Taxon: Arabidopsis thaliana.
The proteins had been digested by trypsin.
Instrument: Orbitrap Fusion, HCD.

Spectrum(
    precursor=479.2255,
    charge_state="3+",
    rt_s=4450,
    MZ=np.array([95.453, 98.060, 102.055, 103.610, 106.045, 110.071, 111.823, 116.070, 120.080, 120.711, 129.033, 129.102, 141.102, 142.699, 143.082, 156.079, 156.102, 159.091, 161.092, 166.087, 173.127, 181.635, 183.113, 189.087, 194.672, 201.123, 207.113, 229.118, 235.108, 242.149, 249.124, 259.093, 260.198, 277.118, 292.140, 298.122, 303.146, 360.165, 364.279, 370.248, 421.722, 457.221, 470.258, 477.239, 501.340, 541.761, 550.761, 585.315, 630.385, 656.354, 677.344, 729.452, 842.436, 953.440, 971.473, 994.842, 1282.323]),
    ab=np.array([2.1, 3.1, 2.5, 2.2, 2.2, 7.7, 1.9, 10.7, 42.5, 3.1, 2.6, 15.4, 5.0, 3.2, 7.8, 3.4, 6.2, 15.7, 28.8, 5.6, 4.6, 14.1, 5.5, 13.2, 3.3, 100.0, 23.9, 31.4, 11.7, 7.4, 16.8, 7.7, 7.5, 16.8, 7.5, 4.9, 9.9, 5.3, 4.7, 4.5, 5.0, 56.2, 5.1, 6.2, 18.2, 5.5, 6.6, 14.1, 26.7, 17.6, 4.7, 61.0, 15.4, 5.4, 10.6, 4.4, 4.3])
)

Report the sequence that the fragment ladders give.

The precursor at m/z 479.2255 with charge 3+ has a neutral mass of 1434.655 Da.

y series from the C-terminal end, starting value H2O + H+ (19.018):
y1 166.087: +147.069 = F
y2 303.146: +137.059 = H
y3 360.165: +57.019 = G
y4 457.221: +97.056 = P
y5 585.315: +128.094 = K
y6 656.354: +71.039 = A
y7 842.436: +186.082 = W
y8 971.473: +129.037 = E
How far from the last y ion to MH+? 464.19 = unidentified residues

Sequence with mass gaps: {464.19}EWAKPGHF.

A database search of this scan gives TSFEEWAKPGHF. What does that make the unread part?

TSFE weighs 464.191, for the gap of 464.19.
Peptide mass: 1434.657 Da (calculated).

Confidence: high, 99%
Interpreted peaks:
- immonium E, 102.055
- immonium H, 110.071
- immonium F, 120.080
- immonium W, 159.091
- a2+, 161.092
- y1+, 166.087
- b2+, 189.087
- int. PGH, 292.140
- y2+, 303.146
- y3+, 360.165
- y7++, 421.722
- y4+, 457.221
- y8-H2O++, 477.239
- y9-H2O++, 541.761
- y9++, 550.761
- y5+, 585.315
- y6+, 656.354
- y7+, 842.436
- y8+, 971.473